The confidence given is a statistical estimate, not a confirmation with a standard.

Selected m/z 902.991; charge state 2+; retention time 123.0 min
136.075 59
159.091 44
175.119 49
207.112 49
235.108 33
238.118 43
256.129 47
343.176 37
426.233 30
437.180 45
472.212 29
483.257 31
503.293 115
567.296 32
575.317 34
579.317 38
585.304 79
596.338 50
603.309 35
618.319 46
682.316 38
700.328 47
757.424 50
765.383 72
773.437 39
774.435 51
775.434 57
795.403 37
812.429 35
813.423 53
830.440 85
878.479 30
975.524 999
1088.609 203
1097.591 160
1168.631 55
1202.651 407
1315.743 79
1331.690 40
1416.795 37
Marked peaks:
  175.119 y1
  503.293 y5
  618.319 y6
  765.383 y7
  878.479 y8
  975.524 y9
  1088.609 y10
  1202.651 y11
  1315.743 y12
  1416.795 y13
  757.424 y14^2
  235.108 b2
  603.309 b6
  830.440 b8
  585.304 b6-H2O
  700.328 b7-NH3
  812.429 b8-H2O
  207.112 a2
  575.317 a6
  238.118 GPT-H2O internal
  256.129 GPT internal
  426.233 PTLN internal
Top candidate: SFGPTLNLPIFDGGTLR, probable
Formula: C83H129N21O24
Calculated mass: 1803.9519 Da
Share of listed intensity explained: 74%
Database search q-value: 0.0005
Neutral mass: 1803.967 Da
Specificity: one end was not made by the enzyme

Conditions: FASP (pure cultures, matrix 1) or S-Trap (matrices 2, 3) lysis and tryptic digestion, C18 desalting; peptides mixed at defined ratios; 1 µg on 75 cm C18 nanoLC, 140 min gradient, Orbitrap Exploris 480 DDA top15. Cleavage enzyme: trypsin. Instrument = Orbitrap Exploris 480; fragmentation = HCD.